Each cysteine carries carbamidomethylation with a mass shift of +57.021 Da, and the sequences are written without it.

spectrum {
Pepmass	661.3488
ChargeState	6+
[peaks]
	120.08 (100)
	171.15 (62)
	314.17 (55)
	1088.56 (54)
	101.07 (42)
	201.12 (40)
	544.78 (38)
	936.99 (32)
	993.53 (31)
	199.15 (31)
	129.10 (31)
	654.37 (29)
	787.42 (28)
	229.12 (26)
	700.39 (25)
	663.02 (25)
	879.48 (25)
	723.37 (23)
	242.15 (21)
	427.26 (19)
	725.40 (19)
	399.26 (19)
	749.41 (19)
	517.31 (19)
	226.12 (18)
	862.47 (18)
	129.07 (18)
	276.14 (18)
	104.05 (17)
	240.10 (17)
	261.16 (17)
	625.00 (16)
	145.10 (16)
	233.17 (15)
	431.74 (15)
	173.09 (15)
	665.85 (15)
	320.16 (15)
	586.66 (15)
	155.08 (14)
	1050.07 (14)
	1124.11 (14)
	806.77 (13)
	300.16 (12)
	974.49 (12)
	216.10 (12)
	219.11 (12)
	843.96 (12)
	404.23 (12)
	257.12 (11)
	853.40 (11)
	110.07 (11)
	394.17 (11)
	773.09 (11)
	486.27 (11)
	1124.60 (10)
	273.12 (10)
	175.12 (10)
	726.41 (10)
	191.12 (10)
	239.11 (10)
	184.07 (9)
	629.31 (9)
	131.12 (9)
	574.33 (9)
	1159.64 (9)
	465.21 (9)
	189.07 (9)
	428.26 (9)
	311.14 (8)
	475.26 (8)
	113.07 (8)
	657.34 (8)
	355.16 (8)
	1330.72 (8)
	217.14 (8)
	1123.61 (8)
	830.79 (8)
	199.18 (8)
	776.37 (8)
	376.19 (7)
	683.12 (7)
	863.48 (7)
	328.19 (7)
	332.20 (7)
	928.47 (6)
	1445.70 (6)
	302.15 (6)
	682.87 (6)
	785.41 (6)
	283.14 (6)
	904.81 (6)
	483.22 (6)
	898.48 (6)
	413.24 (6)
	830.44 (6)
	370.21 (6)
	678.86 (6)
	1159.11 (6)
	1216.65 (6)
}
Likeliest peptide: VVDIFQSQGMIQQATAFLLDALKDNKPEHAHLQTR (confident)
Modified residues: none | Chemical formula: C175H280N50O53S | Monoisotopic mass: 3962.0473 Da | Intensity explained: 76% | Bond coverage: 21 of 34 | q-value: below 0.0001 | Residues whose order the peaks leave open: F5-G9, M10-A14, N25-K26, P27-E28, H29-A30, Q33-T34
Identified fragments: imm(Q) 101.07 | imm(M) 104.05 | imm(H) 110.07 | imm(F) 120.08 | int AT-CO 145.10 | int AT-H2O 155.08 | a2 171.15 | int AT 173.09 | y1 175.12 | int GM 189.07 | int AF-CO 191.12 | b2 199.15 | int DI-CO 201.12 | int QS 216.10 | int AF 219.11 | int DI 229.12 | int IF-CO 233.17 | int IQ 242.15 | int QQ 257.12 | int IF 261.16 | int SQG 273.12 | int FQ 276.14 | int LDA 300.16 | int GMI 302.15 | b3 314.17 | int TAF 320.16 | int VDI 328.19 | int AFL 332.20 | int IQQ 370.21 | a4 399.26 | y3 404.23 | int LLDA 413.24 | b4 427.26 | int DALK 428.26 | y7++ 431.74 | int VDIF 475.26 | int KDNK 486.27 | y4 517.31 | y9++ 544.78 | y15+++ 586.66 | y16+++ 625.00 | y5 654.37 | y11-NH3++ 657.34 | y11++ 665.85 | y18+++ 700.39 | y12++ 723.37 | y19+++ 749.41 | y20+++ 773.09 | y13++ 787.42 | y21+++ 806.77 | y14++ 843.96 | y7 862.47 | y15++ 879.48 | y16-NH3++ 928.47 | y16++ 936.99 | b9 974.49 | y17++ 993.53 | y18++ 1050.07 | y9 1088.56 | y19++ 1123.61 | y19++ iso1 1124.11

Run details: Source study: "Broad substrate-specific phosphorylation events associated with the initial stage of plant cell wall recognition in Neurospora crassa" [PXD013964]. The biological material was derived from Neurospora crassa. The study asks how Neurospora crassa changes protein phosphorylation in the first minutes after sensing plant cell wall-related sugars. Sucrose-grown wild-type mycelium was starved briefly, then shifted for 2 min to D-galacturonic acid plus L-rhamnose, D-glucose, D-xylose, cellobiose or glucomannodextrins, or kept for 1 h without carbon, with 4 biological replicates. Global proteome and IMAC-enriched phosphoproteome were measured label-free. Sample conditions: strain: FGSC 2489; genotype: wild type; medium: Vogel's salts, pre-grown on 2% sucrose; treatment: D-xylose; dose: 2 mM; time: 2 minute. enzyme=trypsin. Mass spectrometer: Q Exactive.